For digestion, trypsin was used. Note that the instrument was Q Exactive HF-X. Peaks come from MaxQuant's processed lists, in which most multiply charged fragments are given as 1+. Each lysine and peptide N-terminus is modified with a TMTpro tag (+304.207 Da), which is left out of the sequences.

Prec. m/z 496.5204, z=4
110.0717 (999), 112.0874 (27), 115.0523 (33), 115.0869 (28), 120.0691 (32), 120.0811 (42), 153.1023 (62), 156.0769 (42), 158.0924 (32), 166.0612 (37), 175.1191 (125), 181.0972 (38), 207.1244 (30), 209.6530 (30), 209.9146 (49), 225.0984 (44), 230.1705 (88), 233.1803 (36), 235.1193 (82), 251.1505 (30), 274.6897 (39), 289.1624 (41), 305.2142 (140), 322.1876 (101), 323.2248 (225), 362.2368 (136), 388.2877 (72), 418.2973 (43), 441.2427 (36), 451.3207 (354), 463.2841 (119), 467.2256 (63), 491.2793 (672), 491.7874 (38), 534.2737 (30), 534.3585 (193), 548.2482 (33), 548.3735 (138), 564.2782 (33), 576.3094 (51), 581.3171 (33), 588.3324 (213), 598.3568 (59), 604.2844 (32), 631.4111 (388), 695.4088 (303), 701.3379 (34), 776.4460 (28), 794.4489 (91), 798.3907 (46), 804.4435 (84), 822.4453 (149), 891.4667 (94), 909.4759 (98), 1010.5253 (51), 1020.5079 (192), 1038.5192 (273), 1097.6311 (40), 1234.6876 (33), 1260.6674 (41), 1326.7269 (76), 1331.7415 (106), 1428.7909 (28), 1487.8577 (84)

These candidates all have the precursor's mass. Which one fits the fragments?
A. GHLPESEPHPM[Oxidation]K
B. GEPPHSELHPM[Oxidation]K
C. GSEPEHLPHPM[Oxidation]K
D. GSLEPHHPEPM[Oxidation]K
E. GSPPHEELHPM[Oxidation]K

Pick B, GEPPHSELHPM[Oxidation]K. The b and y ion matches total 5 for A, 11 for B, 5 for C, 4 for D and 7 for E.

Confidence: 99%
Ions assigned: 110.0717 is immonium H; 207.1244 is int. PH-CO; 225.0984 is int. HS; 235.1193 is int. PH; 251.1505 is int. LH; 305.2142 is whole tag; 362.2368 is b1; 451.3207 is y1; 463.2841 is a2; 467.2256 is int. HSEL; 491.2793 is b2; 534.3585 is y2-CH4SO; 548.2482 is int. PPHSE; 564.2782 is int. PHSEL; 576.3094 is b8 2+; 581.3171 is y7 2+; 588.3324 is b3; 598.3568 is y2; 631.4111 is y3-CH4SO; 695.4088 is y3; 701.3379 is int. PHSELH; 794.4489 is a5; 822.4453 is b5; 891.4667 is b6-H2O; 909.4759 is b6; 1010.5253 is a7; 1020.5079 is b7-H2O; 1038.5192 is b7; 1097.6311 is y7-CH4SO; 1234.6876 is y8-CH4SO; 1331.7415 is y9-CH4SO; 1428.7909 is y10-CH4SO